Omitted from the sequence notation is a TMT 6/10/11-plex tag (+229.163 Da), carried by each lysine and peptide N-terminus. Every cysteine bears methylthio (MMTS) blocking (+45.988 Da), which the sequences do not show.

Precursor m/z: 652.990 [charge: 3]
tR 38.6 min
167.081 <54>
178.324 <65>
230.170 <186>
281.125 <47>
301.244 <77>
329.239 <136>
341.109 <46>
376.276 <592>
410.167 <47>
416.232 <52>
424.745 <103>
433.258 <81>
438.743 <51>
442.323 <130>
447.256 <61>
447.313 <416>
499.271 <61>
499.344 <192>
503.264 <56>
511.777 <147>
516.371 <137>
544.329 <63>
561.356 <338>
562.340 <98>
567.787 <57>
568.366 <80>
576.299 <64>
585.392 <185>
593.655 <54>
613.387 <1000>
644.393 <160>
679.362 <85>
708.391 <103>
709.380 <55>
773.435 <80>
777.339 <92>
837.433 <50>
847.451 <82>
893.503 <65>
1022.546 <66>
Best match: VLGNPS[Phospho]NEEM[Oxidation]NAK 99%
Elemental formula: C73[13C]8H136N19[15N]2O30PS
Monoisotopic mass: 1955.9429 Da
Matched intensity: 70%
Backbone bonds with an ion: 9 of 12
Organism: Mus musculus
Residues the ladder does not order: P5-E8
Fragment annotation:
167.081 <54> [?]
178.324 <65> [?]
230.170 <186> [cleaved tag]
281.125 <47> [?]
301.244 <77> [a1]
329.239 <136> [b1]
341.109 <46> [?]
376.276 <592> [y1]
410.167 <47> [?]
416.232 <52> [?]
424.745 <103> [?]
433.258 <81> [?]
438.743 <51> [?]
442.323 <130> [b2]
447.256 <61> [?]
447.313 <416> [y2]
499.271 <61> [?]
499.344 <192> [b3]
503.264 <56> [?]
511.777 <147> [?]
516.371 <137> [?]
544.329 <63> [y3-NH3]
561.356 <338> [y3]
562.340 <98> [?]
567.787 <57> [?]
568.366 <80> [?]
576.299 <64> [?]
585.392 <185> [a4]
593.655 <54> [?]
613.387 <1000> [b4]
644.393 <160> [y4-CH4SO]
679.362 <85> [?]
708.391 <103> [y4]
709.380 <55> [?]
773.435 <80> [y5-CH4SO]
777.339 <92> [?]
837.433 <50> [y5]
847.451 <82> [?]
893.503 <65> [b7-H3PO4]
1022.546 <66> [b8-H3PO4]

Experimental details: Sample species: Mus musculus. For digestion, trypsin was used. Instrument: Orbitrap Fusion Lumos.